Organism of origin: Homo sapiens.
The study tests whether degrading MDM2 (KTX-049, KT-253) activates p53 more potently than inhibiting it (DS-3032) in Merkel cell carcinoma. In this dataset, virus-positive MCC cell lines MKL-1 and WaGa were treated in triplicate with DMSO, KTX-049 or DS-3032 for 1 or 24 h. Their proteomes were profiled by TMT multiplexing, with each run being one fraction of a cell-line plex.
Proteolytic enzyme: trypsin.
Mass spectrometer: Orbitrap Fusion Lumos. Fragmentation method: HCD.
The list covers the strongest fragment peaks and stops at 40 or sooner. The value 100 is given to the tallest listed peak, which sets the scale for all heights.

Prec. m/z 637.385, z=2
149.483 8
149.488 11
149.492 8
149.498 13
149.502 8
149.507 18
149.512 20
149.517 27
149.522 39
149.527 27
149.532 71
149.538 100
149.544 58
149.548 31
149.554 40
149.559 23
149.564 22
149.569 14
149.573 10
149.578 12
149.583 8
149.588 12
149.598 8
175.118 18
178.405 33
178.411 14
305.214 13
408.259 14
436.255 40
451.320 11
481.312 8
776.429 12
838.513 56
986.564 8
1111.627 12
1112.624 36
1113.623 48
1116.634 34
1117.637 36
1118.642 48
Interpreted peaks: 175.118 y1, 838.513 y8, 436.255 b1, 776.429 b5, 986.564 b7, 481.312 y4-NH3, 408.259 a1, 305.214 whole tag
Putative peptide: [+304.2071]-MPVGSPLLR
Estimated confidence: 98%
Mods: a TMTpro tag on the N-terminus
Molecular formula: C51[13C]7H101N13[15N]2O14S
Calculated monoisotopic mass: 1272.7549 Da
Share of listed intensity explained: 16%
Bonds covered: 4 of 8
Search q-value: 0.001
From protein: Large ribosomal subunit protein mL66 (MRPS18A, Q9NVS2)
Position in protein: 174-182
Organism: Homo sapiens
Order not fixed by the main ion series: P2-S5, P6-L7